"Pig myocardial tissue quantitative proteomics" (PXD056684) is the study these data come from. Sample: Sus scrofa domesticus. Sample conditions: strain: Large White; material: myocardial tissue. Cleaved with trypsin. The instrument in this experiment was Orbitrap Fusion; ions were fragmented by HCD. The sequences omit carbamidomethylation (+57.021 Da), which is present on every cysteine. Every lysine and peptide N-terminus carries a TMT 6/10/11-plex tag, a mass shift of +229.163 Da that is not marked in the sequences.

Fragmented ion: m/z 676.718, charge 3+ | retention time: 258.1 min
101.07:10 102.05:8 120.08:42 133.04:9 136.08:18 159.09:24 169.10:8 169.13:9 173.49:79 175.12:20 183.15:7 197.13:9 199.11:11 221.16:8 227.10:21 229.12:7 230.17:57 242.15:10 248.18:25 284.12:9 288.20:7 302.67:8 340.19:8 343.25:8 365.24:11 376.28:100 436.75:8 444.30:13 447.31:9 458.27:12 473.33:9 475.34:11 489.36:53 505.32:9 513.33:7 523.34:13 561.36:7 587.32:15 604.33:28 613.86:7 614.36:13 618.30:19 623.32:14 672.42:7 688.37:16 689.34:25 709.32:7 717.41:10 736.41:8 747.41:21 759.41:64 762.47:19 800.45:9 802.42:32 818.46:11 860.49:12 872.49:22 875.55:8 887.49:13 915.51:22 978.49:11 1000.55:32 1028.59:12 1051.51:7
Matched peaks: 175.12: y(1) +R | 458.27: y(4) +PVS | 618.30: y(5) +C | 689.34: y(6) +A | 802.42: y(7) +L | 915.51: y(8) +L | 1028.59: y(9) +I | 343.25: b(1) +L | 587.32: b(3) +ED | 688.37: b(4) +T | 759.41: b(5) +A | 872.49: b(6) +L | 1000.55: b(7) +Q | 444.30: a(2) | 101.07: imm(Q) | 102.05: imm(E) | 133.04: imm(C(cam)) | 230.17: intact tag
Best match: LEDTALQILLACPVSR
Confidence in the match: very strong, 99%
Runners-up: -
Chemical formula: C86[13C]4H155N22[15N]O27S
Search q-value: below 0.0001
Measured neutral mass: 2027.132 Da
Stretches of unproven order: E2-D3, P13-S15
Apparently also in the isolation window: TLCLTCVVSGDPAPEISWLK, 4+, precursor 676.87. Ions: 376.28: y(1) | 489.36: y(2) | 604.33: b(3) | 717.41: b(4) | 762.47: y(4) | 818.46: b(5) | 875.55: y(5) | 978.49: b(6)